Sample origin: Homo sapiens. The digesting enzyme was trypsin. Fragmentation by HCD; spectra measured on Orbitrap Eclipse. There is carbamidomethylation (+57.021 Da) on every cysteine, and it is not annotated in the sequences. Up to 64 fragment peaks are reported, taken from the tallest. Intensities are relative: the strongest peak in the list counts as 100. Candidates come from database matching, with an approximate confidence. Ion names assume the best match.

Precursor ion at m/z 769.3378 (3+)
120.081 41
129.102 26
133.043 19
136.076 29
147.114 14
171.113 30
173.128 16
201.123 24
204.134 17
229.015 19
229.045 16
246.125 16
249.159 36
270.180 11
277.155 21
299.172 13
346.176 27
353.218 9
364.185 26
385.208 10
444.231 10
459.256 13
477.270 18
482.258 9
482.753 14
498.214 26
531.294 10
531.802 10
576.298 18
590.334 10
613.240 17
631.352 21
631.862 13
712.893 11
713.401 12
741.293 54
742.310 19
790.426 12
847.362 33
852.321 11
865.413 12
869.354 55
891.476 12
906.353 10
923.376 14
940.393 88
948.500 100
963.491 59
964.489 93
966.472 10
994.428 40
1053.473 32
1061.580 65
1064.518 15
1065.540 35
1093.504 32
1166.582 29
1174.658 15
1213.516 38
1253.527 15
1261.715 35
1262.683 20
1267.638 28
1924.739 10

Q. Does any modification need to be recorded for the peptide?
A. No modification to report.

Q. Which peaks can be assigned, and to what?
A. 498.214 [y3 +YCR] | 613.240 [y4 +D] | 741.293 [y5 +Q] | 869.354 [y6 +Q] | 940.393 [y7 +A] | 1053.473 [y8 +I] | 1213.516 [y9 +C] | 847.362 [b7] | 994.428 [b8 +F] | 1093.504 [b9 +V] | 1253.527 [b10 +C] | 852.321 [y6-NH3] | 923.376 [y7-NH3] | 120.081 [imm F] | 133.043 [imm C(cam)] | 136.076 [imm Y]

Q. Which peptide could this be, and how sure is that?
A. TKVDDCQFVCIAQQDYCR (0.98)
Likely co-fragmented peptide: LYSILGTTLKDEGK, charge 2, m/z 769.43; its peaks: 147.114 [y1] | 204.134 [y2] | 277.155 [b2] | 364.185 [b3] | 477.270 [b4] | 576.298 [y5] | 790.426 [y7] | 891.476 [y8] | 948.500 [y9] | 1061.580 [y10] | 1174.658 [y11]